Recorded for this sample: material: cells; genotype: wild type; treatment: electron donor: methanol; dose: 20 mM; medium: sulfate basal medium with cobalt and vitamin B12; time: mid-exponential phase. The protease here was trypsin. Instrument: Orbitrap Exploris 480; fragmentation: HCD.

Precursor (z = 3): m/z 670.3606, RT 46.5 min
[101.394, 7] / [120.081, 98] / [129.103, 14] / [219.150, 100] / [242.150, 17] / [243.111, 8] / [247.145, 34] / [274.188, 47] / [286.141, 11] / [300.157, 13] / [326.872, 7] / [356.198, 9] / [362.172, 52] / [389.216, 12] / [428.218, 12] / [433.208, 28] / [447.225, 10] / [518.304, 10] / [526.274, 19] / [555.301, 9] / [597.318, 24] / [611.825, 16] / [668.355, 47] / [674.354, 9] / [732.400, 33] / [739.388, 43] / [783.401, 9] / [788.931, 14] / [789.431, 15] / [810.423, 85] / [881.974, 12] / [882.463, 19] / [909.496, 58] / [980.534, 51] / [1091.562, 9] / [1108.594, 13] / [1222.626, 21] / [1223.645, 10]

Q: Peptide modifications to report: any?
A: No modifications to list.

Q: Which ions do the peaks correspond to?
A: 120.081: F immonium | 219.150: a2 | 242.150: ALG internal | 243.111: NQ internal | 247.145: b2 | 274.188: y2 | 286.141: VDA internal | 300.157: DAL internal | 362.172: b3 | 389.216: y3 | 433.208: b4 | 526.274: y4 | 597.318: y5 | 611.825: y12^2+ | 668.355: y6 | 674.354: b7 | 732.400: y15^2+ | 739.388: y7 | 788.931: y16^2+ | 789.431: y16^2+ isotope | 810.423: y8 | 881.974: y18^2+ | 909.496: y9 | 980.534: y10 | 1091.562: y11-17 | 1108.594: y11 | 1222.626: y12

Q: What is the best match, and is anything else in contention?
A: FVDALGALNQAVAAAAHDVR (0.99)

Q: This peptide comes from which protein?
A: Adenosylcobinamide kinase (C3Y92_02910, A0A4P6HHK0, Solidesulfovibrio carbinolicus), residues 138 to 157.

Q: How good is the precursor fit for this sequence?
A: Calculation gives m/z 670.3570, hence an error of +5.4 ppm.

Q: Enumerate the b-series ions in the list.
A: b2, b3, b4 and b7.

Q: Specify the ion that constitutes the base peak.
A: m/z 219.150: a2, the first 2 residues (FV), charge 1+, minus CO.